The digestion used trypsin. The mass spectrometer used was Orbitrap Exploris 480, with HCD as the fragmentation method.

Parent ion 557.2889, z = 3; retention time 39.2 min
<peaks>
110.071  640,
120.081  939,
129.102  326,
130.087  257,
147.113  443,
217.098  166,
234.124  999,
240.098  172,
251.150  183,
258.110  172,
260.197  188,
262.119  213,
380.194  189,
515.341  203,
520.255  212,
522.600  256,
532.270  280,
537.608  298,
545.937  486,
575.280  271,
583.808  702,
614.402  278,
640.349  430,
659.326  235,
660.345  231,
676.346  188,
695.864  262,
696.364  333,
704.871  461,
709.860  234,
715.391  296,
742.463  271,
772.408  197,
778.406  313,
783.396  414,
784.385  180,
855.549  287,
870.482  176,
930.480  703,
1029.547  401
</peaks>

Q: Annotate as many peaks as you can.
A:
- 110.071: imm. H
- 120.081: imm. F
- 129.102: y1-H2O
- 130.087: y1-NH3
- 147.113: y1
- 234.124: a2
- 251.150: int. LH
- 260.197: y2
- 262.119: b2
- 380.194: int. ELH
- 583.808: y10 2+
- 640.349: y11 2+
- 695.864: y12-H2O 2+
- 696.364: y12-NH3 2+
- 704.871: y12 2+
- 715.391: y6
- 778.406: y13 2+
- 930.480: y8
- 1029.547: y9

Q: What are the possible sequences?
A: NFELHVSQGNHFIK
Chance of being right: 99%
Other possibilities: none close